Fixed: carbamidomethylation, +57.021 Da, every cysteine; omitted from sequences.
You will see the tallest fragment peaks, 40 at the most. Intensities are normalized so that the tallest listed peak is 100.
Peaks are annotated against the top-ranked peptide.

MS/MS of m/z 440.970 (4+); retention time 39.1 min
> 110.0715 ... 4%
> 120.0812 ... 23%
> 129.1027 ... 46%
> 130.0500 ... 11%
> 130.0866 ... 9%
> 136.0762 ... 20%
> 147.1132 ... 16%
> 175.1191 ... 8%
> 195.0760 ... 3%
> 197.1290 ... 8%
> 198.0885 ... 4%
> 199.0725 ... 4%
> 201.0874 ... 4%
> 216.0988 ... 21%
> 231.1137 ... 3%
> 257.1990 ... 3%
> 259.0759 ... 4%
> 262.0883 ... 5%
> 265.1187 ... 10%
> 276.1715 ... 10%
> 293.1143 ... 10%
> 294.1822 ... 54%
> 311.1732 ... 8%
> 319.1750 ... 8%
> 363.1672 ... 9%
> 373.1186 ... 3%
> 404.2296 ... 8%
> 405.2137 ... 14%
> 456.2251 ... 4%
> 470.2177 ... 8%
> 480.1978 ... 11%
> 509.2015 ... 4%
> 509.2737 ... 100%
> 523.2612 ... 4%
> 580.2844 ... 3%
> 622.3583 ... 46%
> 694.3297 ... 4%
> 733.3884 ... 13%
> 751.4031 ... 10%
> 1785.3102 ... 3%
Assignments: {"147.1132": "y(1)", "294.1822": "y(2)", "509.2737": "y(4)", "622.3583": "y(5)", "751.4031": "y(6)", "257.1990": "b(2)", "129.1027": "b(2)²⁺", "470.2177": "b(7)²⁺", "130.0866": "y(1)-NH3", "276.1715": "y(2)-H2O", "404.2296": "y(3)-H2O", "405.2137": "y(3)-NH3", "733.3884": "y(6)-H2O", "198.0885": "internal SQ-H2O", "201.0874": "internal AE", "216.0988": "internal SQ", "262.0883": "internal M[+15.9949]N", "265.1187": "internal YE-CO", "293.1143": "internal YE", "363.1672": "internal SQF", "120.0812": "Imm-F", "136.0762": "Imm-Y"}
Assignment: KKYEEM[+15.9949]NAEISQFK
Confidence in the match: 99%
Mods: oxidation on M6
Elemental formula: C77H121N19O26S
Intensity explained: 82%
Protein match: Guanylate-binding protein 6 (GBP6, Q6ZN66)
Protein's organism: Homo sapiens
Neutral mass: 1759.851 Da
Order not shown by the fragments: Y3-N7, S11-Q12

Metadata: Biological source: Homo sapiens. The digestion used trypsin. Fragmentation was done with HCD.